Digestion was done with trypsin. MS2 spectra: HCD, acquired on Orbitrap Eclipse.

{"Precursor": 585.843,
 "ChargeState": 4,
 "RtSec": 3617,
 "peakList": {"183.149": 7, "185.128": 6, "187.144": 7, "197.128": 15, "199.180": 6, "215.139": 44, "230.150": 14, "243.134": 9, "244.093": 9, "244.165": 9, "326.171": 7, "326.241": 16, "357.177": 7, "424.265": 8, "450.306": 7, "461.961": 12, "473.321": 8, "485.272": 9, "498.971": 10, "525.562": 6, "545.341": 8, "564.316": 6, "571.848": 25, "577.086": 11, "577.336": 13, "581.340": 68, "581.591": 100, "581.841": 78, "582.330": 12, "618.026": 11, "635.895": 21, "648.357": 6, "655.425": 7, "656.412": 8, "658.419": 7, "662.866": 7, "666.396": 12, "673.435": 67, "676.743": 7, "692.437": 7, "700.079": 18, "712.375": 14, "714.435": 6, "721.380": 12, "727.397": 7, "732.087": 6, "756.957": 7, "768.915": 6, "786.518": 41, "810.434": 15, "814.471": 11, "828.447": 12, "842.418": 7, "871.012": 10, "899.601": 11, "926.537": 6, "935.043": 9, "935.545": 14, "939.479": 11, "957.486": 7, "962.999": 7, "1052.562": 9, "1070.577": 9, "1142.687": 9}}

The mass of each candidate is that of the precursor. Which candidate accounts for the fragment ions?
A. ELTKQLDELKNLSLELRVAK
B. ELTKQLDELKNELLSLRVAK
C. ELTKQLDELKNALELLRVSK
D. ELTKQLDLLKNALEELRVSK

The answer is B.

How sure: 0.99
Fragment ions: a2 = 215.139, TK internal = 230.150, b2 = 243.134, NE internal = 244.093, b3-H2O = 326.171, QLD internal = 357.177, y11 3+ = 424.265, y8 2+ = 450.306, y12 3+ = 461.961, y4 = 473.321, KQLD internal = 485.272, y10 2+ = 571.848, precursor-H2O 4+ = 581.340, precursor-NH3 4+ = 581.591, precursor-NH3 4+ isotope = 581.841, b5-H2O = 582.330, y11 2+ = 635.895, y6-H2O = 655.425, y6-NH3 = 656.412, y17 3+ = 666.396, y6 = 673.435, y12 2+ = 692.437, y18 3+ = 700.079, b12-H2O 2+ = 712.375, b12 2+ = 721.380, b19 3+ = 732.087, y13 2+ = 756.957, b13-H2O 2+ = 768.915, y7 = 786.518, b7-H2O = 810.434, y14 2+ = 814.471, b7 = 828.447, y15 2+ = 871.012, y8 = 899.601, y16-NH3 2+ = 926.537, y16 2+ = 935.043, y16 2+ isotope = 935.545, b8-H2O = 939.479, b8 = 957.486, b9-H2O = 1052.562, b9 = 1070.577, y10 = 1142.687